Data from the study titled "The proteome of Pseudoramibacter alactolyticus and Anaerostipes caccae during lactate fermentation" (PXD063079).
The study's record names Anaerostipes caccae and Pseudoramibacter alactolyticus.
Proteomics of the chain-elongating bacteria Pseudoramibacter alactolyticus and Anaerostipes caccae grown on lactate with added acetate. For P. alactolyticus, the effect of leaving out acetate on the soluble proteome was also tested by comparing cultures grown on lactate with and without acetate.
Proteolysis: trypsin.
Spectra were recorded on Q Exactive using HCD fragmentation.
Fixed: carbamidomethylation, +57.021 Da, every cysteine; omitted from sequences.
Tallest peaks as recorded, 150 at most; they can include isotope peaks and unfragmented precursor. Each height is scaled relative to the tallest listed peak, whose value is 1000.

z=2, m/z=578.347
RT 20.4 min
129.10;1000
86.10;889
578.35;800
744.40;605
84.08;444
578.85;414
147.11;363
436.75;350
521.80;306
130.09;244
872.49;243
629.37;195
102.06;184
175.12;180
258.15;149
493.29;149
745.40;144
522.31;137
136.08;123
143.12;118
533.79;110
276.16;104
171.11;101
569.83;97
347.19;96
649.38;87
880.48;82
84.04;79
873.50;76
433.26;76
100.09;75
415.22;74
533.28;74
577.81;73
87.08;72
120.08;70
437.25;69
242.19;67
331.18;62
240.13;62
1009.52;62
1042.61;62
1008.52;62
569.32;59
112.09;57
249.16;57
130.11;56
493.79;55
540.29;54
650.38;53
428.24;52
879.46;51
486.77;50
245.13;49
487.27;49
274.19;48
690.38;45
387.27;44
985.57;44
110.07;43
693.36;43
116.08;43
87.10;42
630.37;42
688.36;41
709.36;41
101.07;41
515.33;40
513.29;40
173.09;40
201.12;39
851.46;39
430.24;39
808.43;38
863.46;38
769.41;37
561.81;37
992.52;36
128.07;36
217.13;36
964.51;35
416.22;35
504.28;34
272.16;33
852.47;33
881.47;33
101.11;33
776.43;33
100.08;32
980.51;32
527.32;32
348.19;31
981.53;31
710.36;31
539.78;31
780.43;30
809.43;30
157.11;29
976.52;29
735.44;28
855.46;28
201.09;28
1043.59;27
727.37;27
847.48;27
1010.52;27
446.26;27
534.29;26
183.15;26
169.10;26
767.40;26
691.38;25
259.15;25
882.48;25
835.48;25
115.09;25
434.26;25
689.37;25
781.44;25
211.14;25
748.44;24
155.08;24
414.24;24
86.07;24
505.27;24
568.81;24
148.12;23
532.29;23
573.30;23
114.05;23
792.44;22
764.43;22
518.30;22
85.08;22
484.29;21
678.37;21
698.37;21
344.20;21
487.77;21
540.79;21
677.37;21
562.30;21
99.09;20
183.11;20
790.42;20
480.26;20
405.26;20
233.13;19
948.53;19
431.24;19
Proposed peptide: LGLKDNQIVR
Certainty: 0.99
Lower-ranked matches: none
Monoisotopic mass: 1154.6772 Da; Bonds covered: 9 of 9; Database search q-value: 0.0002; Species: Anaerostipes caccae; Precursor neutral mass: 1154.679 Da; Order taken from the database: none
Annotated peaks: 84.04: imm. Q-NH3; 84.08: imm. K-NH3; 85.08: imm. K-NH3 iso1; 86.10: imm. L/I; 87.10: imm. L/I iso1; 101.07: imm. Q; 101.11: imm. K; 112.09: imm. R-NH3; 143.12: a2+; 157.11: y1-H2O+; 171.11: b2+; 175.12: y1+; 274.19: y2+; 387.27: y3+; 414.24: internal GLKD; 428.24: y7-NH3++; 436.75: y7++; 437.25: y7++ iso1; 484.29: y8-H2O++; 493.29: y8++; 493.79: y8++ iso1; 513.29: y9-NH3++; 515.33: y4+; 521.80: y9++; 522.31: y9++ iso1; 527.32: b5+; 569.83: precursor-NH3++; 578.35: precursor++; 578.85: precursor++ iso1; 629.37: y5+; 630.37: y5+ iso1; 727.37: y6-NH3+; 744.40: y6+; 745.40: y6+ iso1; 769.41: b7+; 855.46: y7-NH3+; 872.49: y7+; 873.50: y7+ iso1; 985.57: y8+; 1042.61: y9+